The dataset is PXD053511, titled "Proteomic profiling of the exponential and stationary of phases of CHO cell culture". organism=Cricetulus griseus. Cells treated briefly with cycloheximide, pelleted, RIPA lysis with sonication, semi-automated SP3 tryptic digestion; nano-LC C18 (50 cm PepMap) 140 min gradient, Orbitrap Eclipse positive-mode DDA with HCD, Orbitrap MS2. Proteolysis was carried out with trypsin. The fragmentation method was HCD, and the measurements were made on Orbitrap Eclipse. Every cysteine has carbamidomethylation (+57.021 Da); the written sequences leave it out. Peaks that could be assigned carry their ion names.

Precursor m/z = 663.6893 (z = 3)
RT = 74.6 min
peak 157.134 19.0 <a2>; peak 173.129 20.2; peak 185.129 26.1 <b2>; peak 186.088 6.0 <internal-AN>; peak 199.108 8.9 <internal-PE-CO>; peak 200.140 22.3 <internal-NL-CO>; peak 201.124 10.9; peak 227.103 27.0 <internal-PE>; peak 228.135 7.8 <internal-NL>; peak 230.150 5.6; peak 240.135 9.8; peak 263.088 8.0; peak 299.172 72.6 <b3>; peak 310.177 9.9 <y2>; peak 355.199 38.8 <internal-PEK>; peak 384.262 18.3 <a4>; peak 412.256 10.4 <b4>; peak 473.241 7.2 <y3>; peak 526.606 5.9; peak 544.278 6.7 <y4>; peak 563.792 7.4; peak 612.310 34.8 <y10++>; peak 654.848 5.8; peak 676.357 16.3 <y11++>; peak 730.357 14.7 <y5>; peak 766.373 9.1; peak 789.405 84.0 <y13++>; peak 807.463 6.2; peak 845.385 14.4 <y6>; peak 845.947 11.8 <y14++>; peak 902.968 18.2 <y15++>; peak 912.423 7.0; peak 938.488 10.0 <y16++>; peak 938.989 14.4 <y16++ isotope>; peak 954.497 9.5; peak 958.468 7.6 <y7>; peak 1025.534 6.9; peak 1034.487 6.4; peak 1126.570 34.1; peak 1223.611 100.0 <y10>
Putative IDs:
1. LANLPEKPPAIDWAYYK [firm, 99%]
Modifications: none | Calculated monoisotopic mass: 1988.0407 Da | Intensity explained: 80% | Bonds covered: 12 of 16 | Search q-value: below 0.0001 | Source protein: ATP synthase peripheral stalk subunit d, mitochondrial (Atp5pd, G3GTF9) | Species: Cricetulus griseus | Order not shown by the fragments: P5-E6, P8-A10, Y16-K17